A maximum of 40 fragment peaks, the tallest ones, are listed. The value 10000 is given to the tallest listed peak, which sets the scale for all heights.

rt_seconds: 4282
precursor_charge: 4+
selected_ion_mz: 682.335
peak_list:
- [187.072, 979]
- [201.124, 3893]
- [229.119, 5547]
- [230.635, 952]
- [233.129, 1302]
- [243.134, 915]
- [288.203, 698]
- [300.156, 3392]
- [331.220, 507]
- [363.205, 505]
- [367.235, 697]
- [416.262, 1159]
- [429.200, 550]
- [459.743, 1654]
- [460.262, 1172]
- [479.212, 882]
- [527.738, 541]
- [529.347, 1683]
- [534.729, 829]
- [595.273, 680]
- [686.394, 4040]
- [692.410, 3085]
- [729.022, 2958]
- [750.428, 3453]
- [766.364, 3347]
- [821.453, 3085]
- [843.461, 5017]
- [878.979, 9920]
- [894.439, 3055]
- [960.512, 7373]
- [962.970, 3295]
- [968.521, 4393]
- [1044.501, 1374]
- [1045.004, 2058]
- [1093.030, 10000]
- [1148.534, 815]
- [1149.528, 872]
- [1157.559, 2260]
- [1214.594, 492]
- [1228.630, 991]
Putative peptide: LDAIEPYHSDRSNPYFEYLQIR (very strong, 99%)
PTMs: none; Calculated mass: 2725.3136 Da; Cleavages seen: 14 of 21; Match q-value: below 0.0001; Order taken from the database: L1-D2, S9-N13, P14-Y15, I21-R22
Marked peaks:
* 1093.030 = y17^2+
* 229.119 = b2
* 968.521 = y7
* 201.124 = a2
* 300.156 = b3
* 962.970 = y15^2+
* 692.410 = y5
* 821.453 = y6
* 894.439 = y14^2+
* 729.022 = y17^3+
* 1157.559 = y18^2+
* 1045.004 = y16^2+ iso1
* 529.347 = y4
* 1044.501 = y16^2+
* 416.262 = y3
* 1228.630 = y9
* 187.072 = int DA
* 243.134 = int IE
* 1148.534 = y18-18^2+
* 288.203 = y2
* 429.200 = int DAIE

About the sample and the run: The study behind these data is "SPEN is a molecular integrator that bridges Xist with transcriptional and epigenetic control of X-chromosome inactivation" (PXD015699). The sample derives from Mus musculus. The digest was prepared with trypsin. The instrument in this experiment was Q Exactive HF-X; ions were fragmented by HCD.